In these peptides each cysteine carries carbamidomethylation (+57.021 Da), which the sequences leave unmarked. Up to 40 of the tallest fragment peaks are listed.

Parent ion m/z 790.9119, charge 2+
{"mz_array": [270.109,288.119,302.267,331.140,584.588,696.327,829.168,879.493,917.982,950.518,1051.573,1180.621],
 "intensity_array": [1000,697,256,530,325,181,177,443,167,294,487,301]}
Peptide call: DTALETALNAK(lac)AYK
Match probability: 0.35
Peak labels: 879.493 is y_7, 1051.573 is y_9, 1180.621 is y_10, 288.119 is b_3, 270.109 is b_3-H2O

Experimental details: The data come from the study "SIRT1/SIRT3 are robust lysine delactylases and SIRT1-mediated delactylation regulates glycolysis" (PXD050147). The biological material was derived from Homo sapiens. Recorded for this sample: strain: HepG2; material: cells; health: hepatoblastoma; genotype: SIRT1 knockout; extract: lysine lactylation peptide enrichment (pan anti-Kla). Digestion was done with trypsin. The instrument in this experiment was Q Exactive HF; ions were fragmented by HCD.